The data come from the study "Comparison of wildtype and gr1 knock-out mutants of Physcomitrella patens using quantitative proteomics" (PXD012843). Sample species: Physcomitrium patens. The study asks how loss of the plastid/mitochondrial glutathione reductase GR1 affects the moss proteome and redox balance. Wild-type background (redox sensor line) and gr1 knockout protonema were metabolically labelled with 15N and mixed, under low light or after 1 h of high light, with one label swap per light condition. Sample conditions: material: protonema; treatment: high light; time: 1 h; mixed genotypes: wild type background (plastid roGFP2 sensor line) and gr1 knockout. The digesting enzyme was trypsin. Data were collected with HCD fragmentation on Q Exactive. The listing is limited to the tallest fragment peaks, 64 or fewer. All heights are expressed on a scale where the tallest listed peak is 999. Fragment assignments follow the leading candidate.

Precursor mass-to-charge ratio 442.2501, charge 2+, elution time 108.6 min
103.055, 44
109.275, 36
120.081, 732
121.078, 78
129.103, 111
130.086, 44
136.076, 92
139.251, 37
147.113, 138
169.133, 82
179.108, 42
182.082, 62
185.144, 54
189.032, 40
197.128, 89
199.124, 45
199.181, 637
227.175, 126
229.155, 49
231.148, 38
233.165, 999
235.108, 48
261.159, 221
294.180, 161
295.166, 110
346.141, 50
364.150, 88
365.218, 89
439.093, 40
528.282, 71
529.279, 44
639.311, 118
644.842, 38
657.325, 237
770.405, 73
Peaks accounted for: 120.081 F immonium | 129.103 y1-H2O | 130.086 y1-NH3 | 136.076 Y immonium | 147.113 y1 | 199.181 a2 | 227.175 b2 | 235.108 YA internal | 294.180 y2 | 346.141 EYA-H2O internal | 364.150 EYA internal | 365.218 y3 | 528.282 y4 | 639.311 y5-H2O | 657.325 y5 | 770.405 y6
Putative peptide: LIEYAFK
Confidence in the match: near certain
Runners-up: nothing close
Modifications: none; Elemental formula: C44H66N8O11; Share of listed intensity explained: 57%; Cleavages seen: 6 of 6; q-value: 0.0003; Protein's organism: Physcomitrium patens; Residues the ladder does not order: none